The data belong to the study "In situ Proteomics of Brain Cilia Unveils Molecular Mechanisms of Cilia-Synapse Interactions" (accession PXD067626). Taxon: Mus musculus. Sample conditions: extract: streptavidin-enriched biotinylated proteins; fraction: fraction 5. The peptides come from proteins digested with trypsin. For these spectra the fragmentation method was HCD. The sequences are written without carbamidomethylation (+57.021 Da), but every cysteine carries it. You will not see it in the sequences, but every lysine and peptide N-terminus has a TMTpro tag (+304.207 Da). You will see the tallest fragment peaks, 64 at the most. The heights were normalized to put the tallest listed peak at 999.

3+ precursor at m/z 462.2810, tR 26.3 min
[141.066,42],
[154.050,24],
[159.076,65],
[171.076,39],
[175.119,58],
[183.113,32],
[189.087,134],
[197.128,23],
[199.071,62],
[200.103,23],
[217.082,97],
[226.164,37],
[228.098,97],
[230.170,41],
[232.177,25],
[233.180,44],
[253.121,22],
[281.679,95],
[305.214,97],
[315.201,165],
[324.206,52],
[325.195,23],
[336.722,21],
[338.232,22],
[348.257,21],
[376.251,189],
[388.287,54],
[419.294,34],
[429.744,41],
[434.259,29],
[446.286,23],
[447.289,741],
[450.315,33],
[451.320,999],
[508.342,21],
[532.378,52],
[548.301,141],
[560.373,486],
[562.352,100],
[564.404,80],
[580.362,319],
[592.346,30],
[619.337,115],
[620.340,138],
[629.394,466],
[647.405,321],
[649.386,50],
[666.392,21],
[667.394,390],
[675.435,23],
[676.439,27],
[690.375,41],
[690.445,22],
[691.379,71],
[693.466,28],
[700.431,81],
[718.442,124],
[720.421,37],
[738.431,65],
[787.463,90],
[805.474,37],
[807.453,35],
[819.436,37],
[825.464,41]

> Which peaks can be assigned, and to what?
451.32 [y1 +K] | 226.16 [y1++] | 580.36 [y2 +E] | 667.39 [y3 +S] | 738.43 [y4 +A] | 825.46 [y5 +S] | 376.25 [b1 +A] | 447.29 [b2 +A] | 560.37 [b3 +I] | 647.41 [b4 +S] | 718.44 [b5 +A] | 805.47 [b6 +S] | 562.35 [y2-H2O] | 281.68 [y2-H2O++] | 649.39 [y3-H2O] | 325.20 [y3-H2O++] | 720.42 [y4-H2O] | 807.45 [y5-H2O] | 629.39 [b4-H2O] | 700.43 [b5-H2O] | 787.46 [b6-H2O] | 348.26 [a1] | 419.29 [a2] | 532.38 [a3] | 690.45 [a5] | 141.07 [int(SA-H2O)] | 159.08 [int(SA)] | 189.09 [int(SE-CO)] | 199.07 [int(SE-H2O)] | 217.08 [int(SE)] | 305.21 [cleaved tag]

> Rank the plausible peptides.
1. AAISASEK (0.99)

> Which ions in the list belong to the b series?
b1, b2, b3, b4, b5 and b6.